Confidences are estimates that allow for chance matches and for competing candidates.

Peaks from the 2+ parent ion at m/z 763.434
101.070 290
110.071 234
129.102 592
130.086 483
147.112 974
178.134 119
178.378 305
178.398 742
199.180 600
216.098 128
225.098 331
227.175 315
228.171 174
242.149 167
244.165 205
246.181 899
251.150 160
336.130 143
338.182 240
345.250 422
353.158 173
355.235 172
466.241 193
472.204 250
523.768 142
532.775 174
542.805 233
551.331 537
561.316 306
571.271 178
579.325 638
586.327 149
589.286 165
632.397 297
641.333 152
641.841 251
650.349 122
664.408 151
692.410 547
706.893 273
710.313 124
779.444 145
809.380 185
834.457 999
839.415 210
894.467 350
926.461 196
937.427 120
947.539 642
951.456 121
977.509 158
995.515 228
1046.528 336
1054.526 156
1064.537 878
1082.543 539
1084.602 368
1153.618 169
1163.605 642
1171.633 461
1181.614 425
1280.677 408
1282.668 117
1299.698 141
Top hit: ILQSHISDTSVVVK
Probability correct: 0.99
Chemical formula: C67H116N18O22
Fragment annotation:
- y1, 147.11
- y2, 246.18
- y3, 345.25
- y6, 632.40
- y8, 834.46
- y9, 947.54
- y10, 1084.60
- y10(2+), 542.81
- y11, 1171.63
- y11(2+), 586.33
- y12, 1299.70
- y12(2+), 650.35
- y13(2+), 706.89
- b2, 227.18
- b3, 355.24
- b5, 579.33
- b6, 692.41
- b7, 779.44
- b8, 894.47
- b9, 995.52
- b10, 1082.54
- b11, 1181.61
- b12, 1280.68
- y1-18, 129.10
- y1-17, 130.09
- y2-18, 228.17
- y11-18, 1153.62
- y12-17, 1282.67
- y12-17(2+), 641.84
- b5-18, 561.32
- b9-18, 977.51
- b10-18, 1064.54
- b10-18(2+), 532.78
- b11-18, 1163.61
- a2, 199.18
- a5, 551.33
- int(QS), 216.10
- int(SH), 225.10
- int(LQ), 242.15
- int(HI), 251.15
- int(SHI), 338.18
- int(QSH), 353.16
- int(LQSH), 466.24
- imm Q, 101.07
- imm H, 110.07

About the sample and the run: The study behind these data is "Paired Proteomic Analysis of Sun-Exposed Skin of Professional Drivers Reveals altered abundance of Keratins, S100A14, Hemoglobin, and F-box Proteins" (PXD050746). Sample species: Homo sapiens. Proteins were subjected to digestion with trypsin. Acquisition: HCD on Orbitrap Fusion Lumos.